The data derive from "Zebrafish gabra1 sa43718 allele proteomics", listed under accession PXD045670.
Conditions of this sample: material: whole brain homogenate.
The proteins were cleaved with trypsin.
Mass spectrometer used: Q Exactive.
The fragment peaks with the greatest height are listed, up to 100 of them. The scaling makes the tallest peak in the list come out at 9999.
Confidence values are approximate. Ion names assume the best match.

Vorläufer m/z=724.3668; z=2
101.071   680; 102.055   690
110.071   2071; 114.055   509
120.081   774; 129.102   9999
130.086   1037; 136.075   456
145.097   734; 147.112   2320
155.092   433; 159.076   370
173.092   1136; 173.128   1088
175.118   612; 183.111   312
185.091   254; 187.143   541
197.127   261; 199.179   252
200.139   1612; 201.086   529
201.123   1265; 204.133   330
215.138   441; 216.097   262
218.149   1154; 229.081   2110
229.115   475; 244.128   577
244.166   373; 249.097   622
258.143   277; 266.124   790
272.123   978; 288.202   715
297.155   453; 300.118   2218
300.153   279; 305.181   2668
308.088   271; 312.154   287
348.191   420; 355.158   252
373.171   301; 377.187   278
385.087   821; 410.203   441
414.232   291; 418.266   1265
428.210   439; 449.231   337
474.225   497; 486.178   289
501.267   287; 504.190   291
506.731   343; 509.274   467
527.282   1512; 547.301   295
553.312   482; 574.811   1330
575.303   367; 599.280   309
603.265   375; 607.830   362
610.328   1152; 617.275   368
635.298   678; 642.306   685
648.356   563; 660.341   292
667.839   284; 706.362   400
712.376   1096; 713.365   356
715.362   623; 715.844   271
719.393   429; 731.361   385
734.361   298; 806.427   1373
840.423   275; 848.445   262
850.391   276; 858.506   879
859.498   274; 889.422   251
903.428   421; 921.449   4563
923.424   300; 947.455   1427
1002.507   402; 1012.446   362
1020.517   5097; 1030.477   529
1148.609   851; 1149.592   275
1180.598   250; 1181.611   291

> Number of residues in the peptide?
Length: 14 residues.

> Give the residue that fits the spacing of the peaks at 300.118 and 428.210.
They sit 128.092 apart, and that matches lysine (K) (residue mass 128.095).

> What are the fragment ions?
y1 +K = 147.112; y2 +A = 218.149; y3 +S = 305.181; y4 +I = 418.266; y5 +E = 547.301; y6 +T = 648.356; y7 +A = 719.393; y8 +S = 806.427; y9 +D = 921.449; y10 +V = 1020.517; y11 +K = 1148.609; y11^2 = 574.811; y12^2 +A = 610.328; y13^2 +D = 667.839; b1 +[Acetyl]-A = 114.055; b2 +D = 229.081; b3 +A = 300.118; b4 +K = 428.210; b5 +V = 527.282; b6 +D = 642.306; b10 = 1030.477; y1-H2O = 129.102; y1-NH3 = 130.086; y2-H2O = 200.139; y2-NH3 = 201.123; y9-H2O = 903.428; y10-H2O = 1002.507; b4-H2O = 410.203; b5-H2O = 509.274; b10-H2O = 1012.446; b10-H2O^2 = 506.731; a2 = 201.086; a3 = 272.123; p-H2O^2 = 715.362; p-NH3^2 = 715.844; int. AT-CO = 145.097; int. SA = 159.076; int. AT = 173.092; int. VDSA = 373.171; int. DAKV = 414.232; imm E = 102.055

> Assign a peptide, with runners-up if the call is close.
[Acetyl]-ADAKVDSATEISAK, confident

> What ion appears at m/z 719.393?
The ion y7 accounts for m/z 719.393: the last 7 residues (ATEISAK), charge 1+.

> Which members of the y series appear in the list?
y1, y2, y3, y4, y5, y6, y7, y8, y9, y10, y11, y12 and y13.

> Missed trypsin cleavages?
Yes: after K4 (1 in all).